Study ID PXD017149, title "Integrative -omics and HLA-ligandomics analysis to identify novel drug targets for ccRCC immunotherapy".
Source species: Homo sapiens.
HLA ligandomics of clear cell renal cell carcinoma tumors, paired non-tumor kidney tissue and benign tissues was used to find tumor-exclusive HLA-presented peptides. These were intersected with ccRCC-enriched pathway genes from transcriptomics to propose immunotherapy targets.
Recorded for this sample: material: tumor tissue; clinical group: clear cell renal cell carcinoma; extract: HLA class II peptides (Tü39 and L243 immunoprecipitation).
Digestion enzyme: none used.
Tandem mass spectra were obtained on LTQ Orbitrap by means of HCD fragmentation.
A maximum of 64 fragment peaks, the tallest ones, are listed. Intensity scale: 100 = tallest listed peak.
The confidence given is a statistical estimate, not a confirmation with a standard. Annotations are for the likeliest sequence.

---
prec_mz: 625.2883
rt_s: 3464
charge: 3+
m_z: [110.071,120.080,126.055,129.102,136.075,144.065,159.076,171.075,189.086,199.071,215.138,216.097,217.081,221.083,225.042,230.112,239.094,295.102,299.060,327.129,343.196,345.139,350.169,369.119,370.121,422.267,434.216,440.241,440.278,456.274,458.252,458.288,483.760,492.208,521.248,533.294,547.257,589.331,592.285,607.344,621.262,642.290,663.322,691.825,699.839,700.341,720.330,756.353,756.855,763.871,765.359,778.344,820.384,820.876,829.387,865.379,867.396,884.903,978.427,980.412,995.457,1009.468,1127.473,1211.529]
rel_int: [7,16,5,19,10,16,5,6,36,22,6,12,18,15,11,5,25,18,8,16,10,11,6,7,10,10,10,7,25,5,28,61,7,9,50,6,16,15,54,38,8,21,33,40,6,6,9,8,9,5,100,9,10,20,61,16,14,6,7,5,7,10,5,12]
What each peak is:
* 434.22 = y3
* 521.25 = y4
* 592.29 = y5
* 663.32 = y6
* 778.34 = y7
* 865.38 = y8
* 980.41 = y9
* 1127.47 = y10
* 642.29 = y11²⁺
* 691.83 = y12²⁺
* 765.36 = y13²⁺
* 829.39 = y14²⁺
* 217.08 = b2
* 345.14 = b3
* 492.21 = b4
* 1009.47 = b8
* 1211.53 = b10
* 756.35 = y13-H2O²⁺
* 820.38 = y14-H2O²⁺
* 820.88 = y14-NH3²⁺
* 199.07 = b2-H2O
* 327.13 = b3-H2O
* 189.09 = a2
* 159.08 = int(AS)
* 216.10 = int(SQ)
* 230.11 = int(TQ)
* 120.08 = Imm-F
* 756.86 = y13-H2O²⁺ isotope
Interpretation: DTQFVRFDSDAASQRM
Posterior probability: 99%
Next best: none in contention
PTMs: none
Chemical formula: C78H120N24O28S
Monoisotopic mass: 1872.8425 Da
Precursor mass error: +0.3 ppm
Backbone bonds with an ion: 12 of 15
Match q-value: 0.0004
Organism: Homo sapiens
Observed mass: 1872.843 Da